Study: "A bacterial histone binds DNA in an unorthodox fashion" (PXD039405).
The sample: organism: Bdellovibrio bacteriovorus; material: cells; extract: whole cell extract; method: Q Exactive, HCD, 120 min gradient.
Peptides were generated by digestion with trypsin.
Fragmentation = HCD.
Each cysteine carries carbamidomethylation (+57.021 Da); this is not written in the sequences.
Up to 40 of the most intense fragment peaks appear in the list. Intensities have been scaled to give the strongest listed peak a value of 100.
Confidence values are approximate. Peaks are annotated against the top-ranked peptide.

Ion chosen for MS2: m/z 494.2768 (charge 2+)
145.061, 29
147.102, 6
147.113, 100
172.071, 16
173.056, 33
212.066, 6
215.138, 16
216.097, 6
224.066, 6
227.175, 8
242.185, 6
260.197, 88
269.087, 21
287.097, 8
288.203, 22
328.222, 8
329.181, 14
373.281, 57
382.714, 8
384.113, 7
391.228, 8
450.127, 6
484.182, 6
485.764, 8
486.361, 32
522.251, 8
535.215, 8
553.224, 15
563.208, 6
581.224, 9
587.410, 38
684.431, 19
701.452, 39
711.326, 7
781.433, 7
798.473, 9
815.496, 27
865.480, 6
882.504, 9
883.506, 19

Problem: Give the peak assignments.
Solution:
  147.113 y1 +K
  260.197 y2 +L
  373.281 y3 +L
  486.361 y4 +L
  587.410 y5 +T
  701.452 y6 +N
  815.496 y7 +N
  173.056 b2 +DG
  287.097 b3 +N
  242.185 y2-H2O
  684.431 y6-NH3
  798.473 y7-NH3
  269.087 b3-H2O
  384.113 b4-NH3
  484.182 b5-H2O
  711.326 b7-NH3
  145.061 a2
  485.764 precursor-NH3 2+
  172.071 internal GN
  215.138 internal TL
  216.097 internal NT
  227.175 internal LL
  328.222 internal TLL
  329.181 internal NTL

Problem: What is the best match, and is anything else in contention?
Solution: DGNNTLLLK
Chance of being right: 0.99

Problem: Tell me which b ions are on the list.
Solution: b2 and b3.

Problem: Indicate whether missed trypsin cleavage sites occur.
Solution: Count: 0.

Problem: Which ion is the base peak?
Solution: m/z 147.113, ion y1, the last residue (K), charge 1+.